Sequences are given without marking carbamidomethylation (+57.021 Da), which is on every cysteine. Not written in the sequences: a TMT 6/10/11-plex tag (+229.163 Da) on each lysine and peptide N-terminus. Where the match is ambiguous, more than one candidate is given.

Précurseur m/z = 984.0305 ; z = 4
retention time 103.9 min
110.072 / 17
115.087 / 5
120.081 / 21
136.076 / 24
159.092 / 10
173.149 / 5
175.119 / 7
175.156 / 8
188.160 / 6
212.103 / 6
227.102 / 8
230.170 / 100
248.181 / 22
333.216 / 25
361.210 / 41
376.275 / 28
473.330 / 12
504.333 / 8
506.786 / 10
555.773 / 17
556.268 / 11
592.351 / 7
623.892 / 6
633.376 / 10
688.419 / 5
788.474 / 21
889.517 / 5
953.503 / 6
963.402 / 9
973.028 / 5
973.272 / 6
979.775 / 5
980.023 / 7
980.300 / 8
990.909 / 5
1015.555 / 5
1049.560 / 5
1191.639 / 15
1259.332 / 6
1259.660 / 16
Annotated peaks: 376.275 y1 +K | 592.351 y3 +SE | 788.474 y5 +PV | 889.517 y6 +T | 623.892 y7^2 +K | 688.419 y8^2 +E | 990.909 y21^3 | 1191.639 y26^3 | 361.210 b1 +M | 963.402 b6 | 1015.555 b21^3 | 333.216 a1 | 979.775 p-17^4 | 110.072 H immonium | 136.076 Y immonium | 230.170 tag ion | 980.023 p-17^4 iso1
Best candidate: MPCTEDYLSLILNRLCVLHEKTPVSEK [90%]
From protein: Albumin (ALB, P02769); Location: 469-495; Species: Bos taurus; Precursor neutral mass: 3932.093 Da

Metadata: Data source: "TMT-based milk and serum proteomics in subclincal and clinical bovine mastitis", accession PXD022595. The specimen is from Bos taurus. Conditions of this sample: material: serum. The digest was prepared with trypsin. Data were collected on Q Exactive.